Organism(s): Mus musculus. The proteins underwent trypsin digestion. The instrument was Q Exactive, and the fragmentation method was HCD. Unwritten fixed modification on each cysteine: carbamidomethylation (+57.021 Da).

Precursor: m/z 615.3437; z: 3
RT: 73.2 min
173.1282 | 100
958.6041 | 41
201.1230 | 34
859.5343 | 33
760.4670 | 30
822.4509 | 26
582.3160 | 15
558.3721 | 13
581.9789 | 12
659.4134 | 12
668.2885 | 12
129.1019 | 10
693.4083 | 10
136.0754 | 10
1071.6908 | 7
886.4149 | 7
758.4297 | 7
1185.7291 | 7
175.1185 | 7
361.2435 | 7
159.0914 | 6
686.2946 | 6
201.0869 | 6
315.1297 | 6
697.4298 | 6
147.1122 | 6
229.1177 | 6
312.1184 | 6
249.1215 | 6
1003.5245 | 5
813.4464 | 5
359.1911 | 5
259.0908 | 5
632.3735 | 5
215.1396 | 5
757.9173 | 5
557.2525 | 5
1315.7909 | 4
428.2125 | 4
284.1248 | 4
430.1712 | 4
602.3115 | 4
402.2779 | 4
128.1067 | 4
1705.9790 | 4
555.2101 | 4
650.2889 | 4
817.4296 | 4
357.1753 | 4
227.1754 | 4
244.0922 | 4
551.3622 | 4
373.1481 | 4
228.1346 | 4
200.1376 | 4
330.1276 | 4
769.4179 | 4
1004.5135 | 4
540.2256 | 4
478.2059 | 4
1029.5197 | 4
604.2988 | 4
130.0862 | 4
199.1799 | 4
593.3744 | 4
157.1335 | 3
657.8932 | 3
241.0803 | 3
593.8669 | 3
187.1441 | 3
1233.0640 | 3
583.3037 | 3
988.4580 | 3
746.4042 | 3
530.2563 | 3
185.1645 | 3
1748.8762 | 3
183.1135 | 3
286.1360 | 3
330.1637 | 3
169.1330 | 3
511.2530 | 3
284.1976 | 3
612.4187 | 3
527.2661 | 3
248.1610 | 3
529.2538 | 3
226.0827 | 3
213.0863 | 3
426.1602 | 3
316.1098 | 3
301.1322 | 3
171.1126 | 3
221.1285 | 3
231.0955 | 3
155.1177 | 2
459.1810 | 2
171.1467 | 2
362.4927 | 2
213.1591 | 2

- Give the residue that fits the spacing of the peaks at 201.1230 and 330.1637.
  The difference is 129.0407, which corresponds to glutamate (E), residue mass 129.0426.

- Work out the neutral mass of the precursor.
  Evaluating 3 × (m/z − 1.00728) gives 1843.009 Da.

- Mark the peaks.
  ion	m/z
y1-H2O	129.1019
y1-NH3	130.0862
y1	147.1122
a2	173.1282
b2-H2O	183.1135
internal-IV-CO	185.1645
internal-NI-CO	200.1376
internal-EA	201.0869
b2	201.1230
internal-IV	213.1591
internal-EN-H2O	226.0827
internal-NI	228.1346
internal-VE	229.1177
internal-EE-CO	231.0955
internal-EE-H2O	241.0803
internal-EN	244.0922
internal-EE	259.0908
internal-EEA-H2O	312.1184
internal-AEN	315.1297
internal-EEA	330.1276
b3	330.1637
internal-ENI	357.1753
internal-VTTG	359.1911
y3	402.2779
internal-AENI	428.2125
y5	558.3721
y11++	593.3744
y12++	657.8932
y6	659.4134
y13++	693.4083
y7	760.4670
y15-H2O++	813.4464
y15++	822.4509
y8	859.5343
b8	886.4149
y9	958.6041
y10	1071.6908
y11	1185.7291

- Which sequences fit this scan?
  TVEEAENIVVTTGVVRK
Estimated probability: 99%

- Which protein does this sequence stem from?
  Gamma-synuclein (Sncg, Q9Z0F7), residues 81 to 97.

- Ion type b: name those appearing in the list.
  b2, b3 and b8.

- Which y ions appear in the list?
  y1, y3, y5, y6, y7, y8, y9, y10, y11, y12, y13 and y15.